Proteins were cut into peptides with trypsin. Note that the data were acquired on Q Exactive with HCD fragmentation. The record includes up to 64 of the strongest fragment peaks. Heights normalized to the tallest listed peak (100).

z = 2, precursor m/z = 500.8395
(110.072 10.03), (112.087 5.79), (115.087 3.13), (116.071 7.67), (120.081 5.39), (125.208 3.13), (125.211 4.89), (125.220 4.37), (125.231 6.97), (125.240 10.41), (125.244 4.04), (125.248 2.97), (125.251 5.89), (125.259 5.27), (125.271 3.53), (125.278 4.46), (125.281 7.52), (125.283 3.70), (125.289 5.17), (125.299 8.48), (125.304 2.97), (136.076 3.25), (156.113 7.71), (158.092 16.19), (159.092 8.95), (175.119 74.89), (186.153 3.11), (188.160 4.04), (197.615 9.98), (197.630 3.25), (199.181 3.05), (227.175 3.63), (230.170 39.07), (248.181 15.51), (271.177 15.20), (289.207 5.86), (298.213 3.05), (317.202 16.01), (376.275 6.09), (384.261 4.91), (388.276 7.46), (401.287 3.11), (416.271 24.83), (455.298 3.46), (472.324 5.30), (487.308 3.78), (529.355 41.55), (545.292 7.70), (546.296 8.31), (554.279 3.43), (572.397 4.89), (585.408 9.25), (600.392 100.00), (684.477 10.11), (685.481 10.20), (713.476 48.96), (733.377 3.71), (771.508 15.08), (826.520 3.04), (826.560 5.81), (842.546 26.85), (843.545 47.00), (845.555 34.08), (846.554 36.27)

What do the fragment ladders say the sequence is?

The precursor appears at m/z 500.8395 with charge 2+; its neutral mass is 999.664 Da.

The y series is read from the C-terminus and starts from water plus a proton (19.018):
y1 175.119: +156.101 = R
y3 401.287: +226.168 = maybe L/I + L/I
y4 472.324: +71.037 = A
y5 585.408: +113.084 = L/I
y6 684.477: +99.069 = V
Going from the last y ion to the whole peptide (MH+): 316.19 = S with the terminal +229.16

Reading from the N-terminal end, the b series starts at a proton (1.007):
b1 317.202: +316.195 = S with the terminal +229.16
b2 416.271: +99.069 = V
b3 529.355: +113.084 = L/I
b4 600.392: +71.037 = A
b5 713.476: +113.084 = L/I
b6 826.560: +113.084 = L/I
Beyond the last b ion, up to the whole peptide (MH+, less water): 156.10 = R

Assigned peptide (tmt)-SVIALLR, theoretical mass 999.664 Da. The steps do not tell L from I, so the letters chosen there are not shown by the ladders.

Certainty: 0.99
What each peak is:
- 112.09: R-NH3 immonium
- 158.09: y1-NH3+
- 175.12: y1+
- 199.18: int. LL-CO
- 227.18: int. LL
- 230.17: whole tag
- 271.18: y2-NH3+
- 289.21: a1+
- 298.21: int. IAL
- 317.20: b1+
- 384.26: y3-NH3+
- 388.28: a2+
- 401.29: y3+
- 416.27: b2+
- 455.30: y4-NH3+
- 472.32: y4+
- 529.36: b3+
- 572.40: a4+
- 585.41: y5+
- 600.39: b4+
- 684.48: y6+
- 685.48: a5+
- 713.48: b5+
- 826.56: b6+